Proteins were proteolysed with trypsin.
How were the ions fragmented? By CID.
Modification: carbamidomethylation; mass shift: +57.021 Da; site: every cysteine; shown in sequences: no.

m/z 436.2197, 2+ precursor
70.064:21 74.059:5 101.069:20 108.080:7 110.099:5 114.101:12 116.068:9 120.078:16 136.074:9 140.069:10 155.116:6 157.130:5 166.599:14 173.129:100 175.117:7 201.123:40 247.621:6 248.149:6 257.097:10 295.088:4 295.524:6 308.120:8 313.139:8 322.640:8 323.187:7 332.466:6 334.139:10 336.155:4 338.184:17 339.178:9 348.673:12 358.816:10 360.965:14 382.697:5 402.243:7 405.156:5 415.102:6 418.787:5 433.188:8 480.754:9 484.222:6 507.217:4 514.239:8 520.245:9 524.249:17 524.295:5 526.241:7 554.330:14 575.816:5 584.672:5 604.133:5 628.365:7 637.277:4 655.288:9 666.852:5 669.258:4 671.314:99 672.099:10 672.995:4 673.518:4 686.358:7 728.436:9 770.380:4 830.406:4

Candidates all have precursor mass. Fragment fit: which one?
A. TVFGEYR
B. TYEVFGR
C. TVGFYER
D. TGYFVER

A = TVFGEYR. A count of matched b and y ions gives 7 for A, 2 for B, 5 for C and 2 for D.

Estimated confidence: 95%
Peak identities: 74.059 T immonium; 136.074 Y immonium; 173.129 a2; 175.117 y1; 201.123 b2; 334.139 internal FGE; 336.155 y5^2+; 338.184 y2; 507.217 y4-17; 524.249 y4; 671.314 y5; 770.380 y6